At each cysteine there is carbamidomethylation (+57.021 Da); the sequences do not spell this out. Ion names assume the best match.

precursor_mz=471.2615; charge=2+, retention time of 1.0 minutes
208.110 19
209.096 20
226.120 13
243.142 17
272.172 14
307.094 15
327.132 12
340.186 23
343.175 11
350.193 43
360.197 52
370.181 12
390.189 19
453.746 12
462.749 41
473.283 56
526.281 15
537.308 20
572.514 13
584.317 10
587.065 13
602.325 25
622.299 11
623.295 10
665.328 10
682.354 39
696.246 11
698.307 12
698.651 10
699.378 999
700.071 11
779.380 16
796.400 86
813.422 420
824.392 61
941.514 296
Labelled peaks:
- 360.197: y3 +ANR
- 473.283: y4 +L
- 602.325: y5 +E
- 699.378: y6 +P
- 350.193: y6++
- 813.422: y7 +N
- 243.142: b2 +KN
- 343.175: y3-NH3
- 584.317: y5-H2O
- 682.354: y6-NH3
- 796.400: y7-NH3
- 226.120: b2-NH3
- 462.749: precursor-NH3++
- 941.514: precursor
- 340.186: int. PEL
Peptide call: KNPELANR
How sure: 99%
PTMs: none | Explained intensity: 86% | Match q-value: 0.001 | Neutral mass: 940.508 Da | Residues whose order the peaks leave open: A6-R8

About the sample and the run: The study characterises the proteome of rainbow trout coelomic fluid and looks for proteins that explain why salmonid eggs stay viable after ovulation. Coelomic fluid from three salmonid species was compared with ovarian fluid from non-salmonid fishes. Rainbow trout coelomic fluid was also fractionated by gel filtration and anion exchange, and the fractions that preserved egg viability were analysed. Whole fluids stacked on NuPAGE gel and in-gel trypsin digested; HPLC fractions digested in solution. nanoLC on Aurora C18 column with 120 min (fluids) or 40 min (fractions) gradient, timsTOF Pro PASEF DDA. Proteins were proteolysed with trypsin. Note that the instrument was timsTOF Pro.